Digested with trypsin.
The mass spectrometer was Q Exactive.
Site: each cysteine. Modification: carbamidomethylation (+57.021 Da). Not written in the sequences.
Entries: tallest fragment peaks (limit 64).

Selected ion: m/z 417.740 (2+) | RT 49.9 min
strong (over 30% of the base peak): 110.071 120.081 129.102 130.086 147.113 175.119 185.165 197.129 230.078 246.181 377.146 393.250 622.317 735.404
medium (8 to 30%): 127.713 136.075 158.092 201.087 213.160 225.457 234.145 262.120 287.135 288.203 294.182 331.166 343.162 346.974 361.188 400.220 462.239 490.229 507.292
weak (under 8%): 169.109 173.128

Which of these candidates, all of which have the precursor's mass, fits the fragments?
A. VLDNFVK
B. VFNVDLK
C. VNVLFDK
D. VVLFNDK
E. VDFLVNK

Best fit: A

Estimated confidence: fairly high, 95%
Ions assigned: immonium F = 120.081; a2+ = 185.165; y1-H2O+ = 129.102; DN internal = 230.078; y1+ = 147.113; y6+ = 735.404; y5+ = 622.317; DNF internal = 377.146; y1-NH3+ = 130.086; y2+ = 246.181; y3+ = 393.250; LDN internal = 343.162; y4+ = 507.292; LDNF internal = 490.229; b2+ = 213.160; NFV internal = 361.188; NF internal = 262.120